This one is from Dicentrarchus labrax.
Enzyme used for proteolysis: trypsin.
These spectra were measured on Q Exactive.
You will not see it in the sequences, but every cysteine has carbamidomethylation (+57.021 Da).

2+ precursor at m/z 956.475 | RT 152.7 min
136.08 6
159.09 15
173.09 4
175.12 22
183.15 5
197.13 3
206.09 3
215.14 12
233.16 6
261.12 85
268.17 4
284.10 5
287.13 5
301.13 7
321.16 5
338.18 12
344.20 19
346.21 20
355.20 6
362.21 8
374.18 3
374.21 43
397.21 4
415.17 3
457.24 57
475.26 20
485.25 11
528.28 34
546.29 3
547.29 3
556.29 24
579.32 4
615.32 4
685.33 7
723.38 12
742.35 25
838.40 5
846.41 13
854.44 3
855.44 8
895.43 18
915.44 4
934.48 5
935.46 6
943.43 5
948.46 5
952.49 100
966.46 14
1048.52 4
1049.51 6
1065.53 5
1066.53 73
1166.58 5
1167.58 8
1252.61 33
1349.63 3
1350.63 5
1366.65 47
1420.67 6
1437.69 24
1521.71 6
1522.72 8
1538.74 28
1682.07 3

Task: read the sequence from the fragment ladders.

Neutral mass 1910.935 Da (precursor m/z 956.475, 2+).

y-ion series, C-terminus onward, starting at 19.018 (water plus a proton):
y1 175.12: +156.10 = R
y2 338.18: +163.06 = Y
y3 485.25: +147.07 = F
y4 556.29: +71.04 = A
y5 685.33: +129.04 = E
y6 742.35: +57.02 = G
y7 855.44: +113.09 = L/I
y8 952.49: +97.05 = P
y9 1066.53: +114.04 = N
y10 1252.61: +186.08 = W
y11 1366.65: +114.04 = N
y12 1437.69: +71.04 = A
y13 1538.74: +101.05 = T
Mass difference, last y ion to MH+: 373.20 = unidentified residues

b series, read from the N-terminus, starting from a proton (1.007):
b2 261.12: +260.11 = a gap (could be L/I + M(+15.99), or P + Y, in either order)
b3 374.21: +113.09 = L/I
b4 475.26: +101.05 = T
b5 546.29: +71.03 = A
b7 846.41: +300.12 = a gap (could be H + Y, or N + W, in either order)

Partial sequence: (260.11 Da)LTANWNPLGEAFYR. Any L could be I.

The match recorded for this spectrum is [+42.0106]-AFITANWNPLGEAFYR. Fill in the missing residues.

260.11: [+42.0106]-AF, 260.116 by calculation
Total: 1910.932 Da calculated, 1910.935 Da from the precursor.

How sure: confident
Peak identities: 136.08 imm Y | 159.09 imm W | 173.09 internal-TA | 175.12 y1 | 197.13 internal-IT-H2O | 215.14 internal-IT | 261.12 b2 | 268.17 internal-PLG | 287.13 internal-TAN | 301.13 internal-NW | 321.16 y2-NH3 | 338.18 y2 | 344.20 internal-FIT-H2O | 346.21 a3 | 362.21 internal-FIT | 374.21 b3 | 397.21 internal-PLGE | 415.17 internal-NWN | 457.24 b4-H2O | 475.26 b4 | 485.25 y3 | 528.28 b5-H2O | 546.29 b5 | 556.29 y4 | 615.32 internal-PLGEAF | 685.33 y5 | 742.35 y6 | 838.40 y7-NH3 | 846.41 b7 | 855.44 y7 | 934.48 y8-H2O | 935.46 y8-NH3 | 943.43 b8-NH3 | 952.49 y8 | 1048.52 y9-H2O | 1049.51 y9-NH3 | 1066.53 y9 | 1252.61 y10 | 1349.63 y11-NH3 | 1350.63 y11-NH3 isotope | 1366.65 y11 | 1420.67 y12-NH3 | 1437.69 y12 | 1521.71 y13-NH3 | 1522.72 y13-NH3 isotope | 1538.74 y13